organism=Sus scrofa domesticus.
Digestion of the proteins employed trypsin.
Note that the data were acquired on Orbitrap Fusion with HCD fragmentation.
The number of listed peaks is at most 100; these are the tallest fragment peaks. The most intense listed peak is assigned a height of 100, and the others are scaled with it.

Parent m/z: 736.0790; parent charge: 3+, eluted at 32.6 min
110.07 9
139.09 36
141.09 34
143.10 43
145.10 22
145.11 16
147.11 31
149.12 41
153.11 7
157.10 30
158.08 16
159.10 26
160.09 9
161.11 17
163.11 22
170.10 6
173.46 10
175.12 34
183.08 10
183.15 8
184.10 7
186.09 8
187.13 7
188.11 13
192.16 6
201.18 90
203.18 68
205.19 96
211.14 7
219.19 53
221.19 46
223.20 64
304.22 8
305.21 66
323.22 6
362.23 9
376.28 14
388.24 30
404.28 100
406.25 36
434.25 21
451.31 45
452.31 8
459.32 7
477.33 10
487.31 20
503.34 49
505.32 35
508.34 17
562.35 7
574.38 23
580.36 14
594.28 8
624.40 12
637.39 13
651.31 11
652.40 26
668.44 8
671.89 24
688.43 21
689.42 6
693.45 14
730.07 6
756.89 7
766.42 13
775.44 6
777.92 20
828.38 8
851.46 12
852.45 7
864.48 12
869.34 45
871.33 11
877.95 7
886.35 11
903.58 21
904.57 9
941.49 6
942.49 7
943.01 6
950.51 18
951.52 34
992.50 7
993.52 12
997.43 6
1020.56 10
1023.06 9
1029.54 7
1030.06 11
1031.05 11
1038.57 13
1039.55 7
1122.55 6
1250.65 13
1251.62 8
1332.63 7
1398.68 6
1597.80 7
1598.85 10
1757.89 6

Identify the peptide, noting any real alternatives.
[+304.2054]-TVFPDGSK[+304.2054]EEGK[+304.2054] - very strong

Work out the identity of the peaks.
305.21 → cleaved tag
451.31 → y1
406.25 → b1
505.32 → b2
652.40 → b3
671.89 → y7^2+
487.31 → b2-H2O
777.92 → y9^2+
508.34 → y2
637.39 → y3
766.42 → y4
851.46 → y10^2+
864.48 → b5
624.40 → a3
477.33 → a2
730.07 → parent-H2O^3+

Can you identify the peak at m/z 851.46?
Ion: y10^2+. m/z: 851.46. Corresponds to the last 10 residues (FPDGSKEEGK), charge 2+.

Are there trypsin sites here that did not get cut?
The chain stayed uncut after K8, which makes 1.